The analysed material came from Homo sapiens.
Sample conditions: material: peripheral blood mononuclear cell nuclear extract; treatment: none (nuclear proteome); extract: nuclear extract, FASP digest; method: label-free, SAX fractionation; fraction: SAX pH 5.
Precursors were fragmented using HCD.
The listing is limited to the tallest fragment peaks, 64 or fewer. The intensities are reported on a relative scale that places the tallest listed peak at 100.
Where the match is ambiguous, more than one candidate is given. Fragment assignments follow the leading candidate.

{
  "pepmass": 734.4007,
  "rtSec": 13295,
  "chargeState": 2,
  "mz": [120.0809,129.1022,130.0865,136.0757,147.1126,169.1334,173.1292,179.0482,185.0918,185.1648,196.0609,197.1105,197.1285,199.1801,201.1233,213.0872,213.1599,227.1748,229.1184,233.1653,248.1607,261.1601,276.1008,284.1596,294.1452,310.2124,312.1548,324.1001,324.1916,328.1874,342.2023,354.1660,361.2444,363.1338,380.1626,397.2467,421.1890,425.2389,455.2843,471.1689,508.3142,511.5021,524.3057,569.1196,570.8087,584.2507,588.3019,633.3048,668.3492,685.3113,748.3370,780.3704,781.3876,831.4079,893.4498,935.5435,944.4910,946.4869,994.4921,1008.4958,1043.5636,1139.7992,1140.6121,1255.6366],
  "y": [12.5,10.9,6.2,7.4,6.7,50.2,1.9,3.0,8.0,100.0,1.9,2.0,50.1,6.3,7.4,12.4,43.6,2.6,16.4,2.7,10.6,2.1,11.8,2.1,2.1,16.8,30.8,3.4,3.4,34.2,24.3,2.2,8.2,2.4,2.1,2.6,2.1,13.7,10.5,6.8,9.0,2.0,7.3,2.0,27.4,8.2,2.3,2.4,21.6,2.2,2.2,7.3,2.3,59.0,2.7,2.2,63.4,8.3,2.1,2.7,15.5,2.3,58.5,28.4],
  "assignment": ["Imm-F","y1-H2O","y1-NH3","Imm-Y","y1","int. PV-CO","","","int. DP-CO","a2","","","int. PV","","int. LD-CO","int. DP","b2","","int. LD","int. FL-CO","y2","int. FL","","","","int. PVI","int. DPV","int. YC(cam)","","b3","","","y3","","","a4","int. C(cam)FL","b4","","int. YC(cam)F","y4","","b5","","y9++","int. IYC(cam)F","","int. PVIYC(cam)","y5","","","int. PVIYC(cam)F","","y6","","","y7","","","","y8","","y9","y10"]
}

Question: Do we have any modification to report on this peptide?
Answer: Yes, it carries carbamidomethylation on C8.

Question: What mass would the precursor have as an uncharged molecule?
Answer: That works out to 1466.787 Da: (m/z − 1.00728) × 2.

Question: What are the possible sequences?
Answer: VLDPVIYC(cam)FLTK (prob. 99%)

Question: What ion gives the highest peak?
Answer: At m/z 185.1648 the ion is a2, which denotes the first 2 residues (VL), charge 1+, minus CO.

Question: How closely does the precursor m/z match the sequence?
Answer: We calculate m/z 734.3994, so the error is +1.7 ppm.

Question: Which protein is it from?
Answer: Platelet-activating factor receptor (PTAFR, P25105), residues 287 to 298.

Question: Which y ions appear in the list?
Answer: y1, y2, y3, y4, y5, y6, y7, y8, y9 and y10.